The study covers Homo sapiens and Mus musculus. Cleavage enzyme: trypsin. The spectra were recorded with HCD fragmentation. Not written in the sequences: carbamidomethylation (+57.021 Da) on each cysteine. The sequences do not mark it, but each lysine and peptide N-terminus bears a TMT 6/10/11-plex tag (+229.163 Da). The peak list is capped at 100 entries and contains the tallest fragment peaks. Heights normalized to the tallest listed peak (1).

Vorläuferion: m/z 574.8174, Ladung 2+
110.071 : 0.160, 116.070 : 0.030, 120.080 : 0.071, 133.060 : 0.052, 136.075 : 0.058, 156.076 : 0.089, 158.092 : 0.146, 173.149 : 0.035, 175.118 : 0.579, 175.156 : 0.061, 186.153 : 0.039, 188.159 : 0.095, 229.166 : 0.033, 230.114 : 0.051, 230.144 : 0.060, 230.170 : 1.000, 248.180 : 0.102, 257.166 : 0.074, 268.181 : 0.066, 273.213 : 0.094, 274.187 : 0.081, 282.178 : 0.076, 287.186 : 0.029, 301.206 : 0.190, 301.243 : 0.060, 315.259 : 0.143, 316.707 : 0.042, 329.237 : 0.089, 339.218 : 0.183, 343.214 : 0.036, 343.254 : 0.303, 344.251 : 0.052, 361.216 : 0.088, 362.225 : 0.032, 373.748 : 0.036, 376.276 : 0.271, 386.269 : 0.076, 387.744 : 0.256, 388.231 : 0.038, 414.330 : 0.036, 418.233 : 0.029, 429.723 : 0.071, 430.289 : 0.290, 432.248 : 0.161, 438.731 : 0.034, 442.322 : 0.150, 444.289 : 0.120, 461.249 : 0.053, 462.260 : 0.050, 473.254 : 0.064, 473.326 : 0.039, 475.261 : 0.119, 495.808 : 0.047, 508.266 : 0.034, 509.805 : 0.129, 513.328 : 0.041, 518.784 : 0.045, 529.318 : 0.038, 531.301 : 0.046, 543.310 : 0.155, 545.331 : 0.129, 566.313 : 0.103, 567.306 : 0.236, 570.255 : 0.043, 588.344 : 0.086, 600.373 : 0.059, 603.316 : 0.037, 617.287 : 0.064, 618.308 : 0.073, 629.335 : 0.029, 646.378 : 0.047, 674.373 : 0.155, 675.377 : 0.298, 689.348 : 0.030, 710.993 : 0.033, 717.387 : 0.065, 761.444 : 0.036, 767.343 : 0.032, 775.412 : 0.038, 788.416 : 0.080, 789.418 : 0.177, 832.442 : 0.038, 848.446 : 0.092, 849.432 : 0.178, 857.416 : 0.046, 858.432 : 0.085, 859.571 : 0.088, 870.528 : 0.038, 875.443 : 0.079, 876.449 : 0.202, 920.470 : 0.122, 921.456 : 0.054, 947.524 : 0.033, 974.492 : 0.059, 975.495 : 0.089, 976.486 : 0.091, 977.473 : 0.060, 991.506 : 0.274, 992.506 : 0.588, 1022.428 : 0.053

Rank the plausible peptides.
AMLENSVR - firm

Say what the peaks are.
[(158.092, "y1-NH3"), (175.118, "y1"), (230.170, "tag ion"), (273.213, "a1"), (274.187, "y2"), (301.206, "b1"), (361.216, "y3"), (432.248, "b2"), (475.261, "y4"), (545.331, "b3"), (646.378, "a4"), (674.373, "b4"), (717.387, "y6"), (788.416, "b5"), (875.443, "b6")]

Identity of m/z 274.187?
That peak, m/z 274.187, is y2: the last 2 residues (VR), charge 1+.

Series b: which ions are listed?
b1, b2, b3, b4, b5 and b6.